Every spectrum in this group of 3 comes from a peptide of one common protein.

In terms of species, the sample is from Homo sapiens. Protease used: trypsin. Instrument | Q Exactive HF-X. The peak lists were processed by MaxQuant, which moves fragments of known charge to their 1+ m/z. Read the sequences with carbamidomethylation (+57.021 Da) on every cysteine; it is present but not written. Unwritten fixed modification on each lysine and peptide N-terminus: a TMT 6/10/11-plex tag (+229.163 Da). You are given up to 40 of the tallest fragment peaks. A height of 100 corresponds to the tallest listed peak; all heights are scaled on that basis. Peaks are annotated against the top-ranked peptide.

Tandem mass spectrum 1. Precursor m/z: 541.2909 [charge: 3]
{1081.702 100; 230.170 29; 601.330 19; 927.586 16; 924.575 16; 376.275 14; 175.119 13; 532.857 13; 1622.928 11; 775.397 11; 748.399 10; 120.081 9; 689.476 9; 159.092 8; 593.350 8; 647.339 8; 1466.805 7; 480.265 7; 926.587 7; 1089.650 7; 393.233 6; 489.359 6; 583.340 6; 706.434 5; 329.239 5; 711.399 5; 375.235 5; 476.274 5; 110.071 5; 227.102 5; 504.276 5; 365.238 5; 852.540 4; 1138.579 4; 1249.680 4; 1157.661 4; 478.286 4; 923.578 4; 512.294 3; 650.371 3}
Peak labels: 175.119 is y1 +R, 375.235 is y3 +VT, 504.276 is y4 +E, 601.330 is y5 +P, 748.399 is y6 +F, 329.239 is b1 +V, 476.274 is b2 +M[+15.9949], 647.339 is b4 +GN, 775.397 is b5 +Q, 583.340 is b4-CH4SO, 711.399 is b5-CH4SO, 120.081 is Imm-F, 230.170 is tag ion
Peptide: VM[+15.9949]GNQVFPEVTR
Reliability: very high

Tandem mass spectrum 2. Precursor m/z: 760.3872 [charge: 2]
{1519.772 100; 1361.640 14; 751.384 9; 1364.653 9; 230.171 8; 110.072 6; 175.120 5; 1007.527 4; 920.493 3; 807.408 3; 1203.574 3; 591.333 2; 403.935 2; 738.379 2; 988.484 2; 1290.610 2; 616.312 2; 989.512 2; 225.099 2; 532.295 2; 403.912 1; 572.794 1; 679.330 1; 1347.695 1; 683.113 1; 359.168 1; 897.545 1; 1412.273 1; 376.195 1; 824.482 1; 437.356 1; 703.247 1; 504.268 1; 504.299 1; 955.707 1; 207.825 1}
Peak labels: 175.120 is y1 +R, 376.195 is y3 +SN, 988.484 is y9, 1203.574 is y11 +SQ, 532.295 is b3 +SSQ, 807.408 is b6 +SST, 920.493 is b7 +L, 1007.527 is b8 +S, 572.794 is b9++ +H, 616.312 is b10++ +S, 359.168 is y3-NH3, 989.512 is b8-H2O, 504.299 is a3, 751.384 is precursor-H2O++, 1519.772 is precursor, 110.072 is Imm-H, 230.171 is tag ion
Peptide: SSQSSTLSHSNR
Reliability: very high

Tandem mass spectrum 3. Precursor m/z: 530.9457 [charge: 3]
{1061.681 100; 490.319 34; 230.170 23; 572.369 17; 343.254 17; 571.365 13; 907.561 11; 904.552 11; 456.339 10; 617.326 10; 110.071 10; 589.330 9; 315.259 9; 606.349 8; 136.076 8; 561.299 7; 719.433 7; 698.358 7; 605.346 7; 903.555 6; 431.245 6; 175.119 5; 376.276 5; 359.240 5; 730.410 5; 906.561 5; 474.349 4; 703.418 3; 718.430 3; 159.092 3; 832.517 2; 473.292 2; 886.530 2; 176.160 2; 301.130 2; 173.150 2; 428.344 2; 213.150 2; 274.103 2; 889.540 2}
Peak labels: 175.119 is y1 +R, 359.240 is y3 +AI, 561.299 is y5 +SD, 698.358 is y6 +H, 431.245 is b3 +GSG, 617.326 is b4 +W, 730.410 is b5 +L, 589.330 is a4, 110.071 is Imm-H, 136.076 is Imm-Y, 159.092 is Imm-W, 230.170 is tag ion
Peptide: GSGWLYHSDAIR
Reliability: very high

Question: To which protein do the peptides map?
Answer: Plakophilin-1 (PKP1, Q13835).

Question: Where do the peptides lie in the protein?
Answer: SSQSSTLSHSNR (56-67), GSGWLYHSDAIR (539-550), VMGNQVFPEVTR (631-642).

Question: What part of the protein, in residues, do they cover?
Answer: Residues covered: 36; residues in the protein: 747; coverage: 5%.